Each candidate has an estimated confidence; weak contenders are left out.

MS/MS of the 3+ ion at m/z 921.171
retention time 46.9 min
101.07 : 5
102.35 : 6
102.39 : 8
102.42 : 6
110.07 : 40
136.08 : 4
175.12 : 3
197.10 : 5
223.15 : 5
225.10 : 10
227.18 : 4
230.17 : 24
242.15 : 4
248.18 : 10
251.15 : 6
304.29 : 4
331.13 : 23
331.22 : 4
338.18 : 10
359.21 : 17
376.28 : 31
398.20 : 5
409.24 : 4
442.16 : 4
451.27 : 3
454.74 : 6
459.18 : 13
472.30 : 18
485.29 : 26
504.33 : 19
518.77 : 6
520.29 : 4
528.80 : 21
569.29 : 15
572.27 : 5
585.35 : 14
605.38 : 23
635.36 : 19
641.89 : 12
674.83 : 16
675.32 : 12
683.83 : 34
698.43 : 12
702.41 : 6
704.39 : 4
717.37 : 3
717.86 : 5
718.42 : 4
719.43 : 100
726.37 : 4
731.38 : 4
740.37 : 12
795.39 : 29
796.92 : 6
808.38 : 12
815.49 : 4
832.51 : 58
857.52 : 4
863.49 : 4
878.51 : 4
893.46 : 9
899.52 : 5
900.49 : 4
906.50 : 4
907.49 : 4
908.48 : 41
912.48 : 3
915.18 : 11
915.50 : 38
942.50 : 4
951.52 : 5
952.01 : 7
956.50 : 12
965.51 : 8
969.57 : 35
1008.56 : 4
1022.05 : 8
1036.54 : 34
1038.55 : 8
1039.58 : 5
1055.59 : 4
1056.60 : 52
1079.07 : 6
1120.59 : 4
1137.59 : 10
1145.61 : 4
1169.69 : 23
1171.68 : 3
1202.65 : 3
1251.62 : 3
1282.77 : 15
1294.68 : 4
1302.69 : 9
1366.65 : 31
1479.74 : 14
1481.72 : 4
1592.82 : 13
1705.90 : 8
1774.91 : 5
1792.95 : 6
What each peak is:
mz,ion
376.28,y1 +K(+229.16)
504.33,y2 +Q
605.38,y3 +T
719.43,y4 +N
832.51,y5 +I
969.57,y6 +H
485.29,y6++
1056.60,y7 +S
528.80,y7++
1169.69,y8 +L
585.35,y8++
1282.77,y9 +L
641.89,y9++
698.43,y10++ +I
863.49,y13++ +TND
1145.61,y17++
359.21,b1 +(+229.16)-E
472.30,b2 +I
635.36,b3 +Y
795.39,b4 +C(+57.02)
908.48,b5 +I
1036.54,b6 +Q
1137.59,b7 +T
1251.62,b8 +N
1366.65,b9 +D
1479.74,b10 +I
1592.82,b11 +L
1705.90,b12 +L
1792.95,b13 +S
965.51,b14++ +H
1022.05,b15++ +I
1079.07,b16++ +N
702.41,y4-NH3
815.49,y5-NH3
1039.58,y7-NH3
520.29,y7-NH3++
1774.91,b13-H2O
956.50,b14-H2O++
1120.59,b17-H2O++
331.22,a1
915.50,precursor-NH3+++
197.10,int(SH-CO)
223.15,int(HI-CO)
225.10,int(SH)
227.18,int(IL)
242.15,int(IQ)
251.15,int(HI)
331.13,int(TND)
338.18,int(LSH)
451.27,int(LLSH)
459.18,int(QTND)
101.07,imm. Q
110.07,imm. H
136.08,imm. Y
230.17,cleaved tag
Shortlist:
1) (+229.16)-EIYC(+57.02)IQTNDILLSHINTQK(+229.16), probability 99%
Mods: a TMT 6/10/11-plex tag on the N-terminus, carbamidomethylation on C4 and a TMT 6/10/11-plex tag on K19; Elemental formula: C116[13C]8H203N29[15N]2O37S; Calculated mass: 2760.4886 Da; Explained intensity: 76%; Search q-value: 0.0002; Protein match: Thrombospondin type-1 domain-containing protein 7A (Thsd7a, F1MA97); Protein's organism: Rattus norvegicus; Precursor neutral mass: 2760.491 Da; Residues whose order the peaks leave open: none

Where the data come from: Material from Rattus norvegicus was analysed. Sample conditions: material: adenohypophysis; multiplexed conditions: negative control and GnRH (gonadorelin) treated. The proteins were cleaved with trypsin. These are HCD spectra acquired on Q Exactive HF.